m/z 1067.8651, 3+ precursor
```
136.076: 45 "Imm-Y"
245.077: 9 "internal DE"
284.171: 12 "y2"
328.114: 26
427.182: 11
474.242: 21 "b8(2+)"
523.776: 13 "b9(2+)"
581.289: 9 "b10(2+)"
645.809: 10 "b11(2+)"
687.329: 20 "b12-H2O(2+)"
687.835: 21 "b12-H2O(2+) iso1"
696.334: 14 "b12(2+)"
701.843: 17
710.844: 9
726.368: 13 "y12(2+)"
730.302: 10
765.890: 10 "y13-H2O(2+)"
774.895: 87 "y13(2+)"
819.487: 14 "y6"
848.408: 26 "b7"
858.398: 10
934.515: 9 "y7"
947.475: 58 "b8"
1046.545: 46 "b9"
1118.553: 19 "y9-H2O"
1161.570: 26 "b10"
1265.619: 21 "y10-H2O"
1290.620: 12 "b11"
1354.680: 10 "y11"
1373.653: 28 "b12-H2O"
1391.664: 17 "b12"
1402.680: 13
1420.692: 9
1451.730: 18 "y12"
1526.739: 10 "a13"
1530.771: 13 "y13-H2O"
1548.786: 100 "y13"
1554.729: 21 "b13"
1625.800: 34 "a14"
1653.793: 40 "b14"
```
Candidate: RPC[Carbamidomethyl]FSSLVVDETYVPPAFSDDKFIFHK [99%]
Precursor mass error: +2.9 ppm
Cleavages seen: 13 of 26
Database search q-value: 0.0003
Observed mass: 3200.573 Da
Order not shown by the fragments: R1-L7, A17-D20, K22-F25, H26-K27

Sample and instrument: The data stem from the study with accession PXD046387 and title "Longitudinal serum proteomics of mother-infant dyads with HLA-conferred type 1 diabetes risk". Source species: Homo sapiens. The proteins had been digested by trypsin. Tandem mass spectra were obtained on Q Exactive HF by means of HCD fragmentation.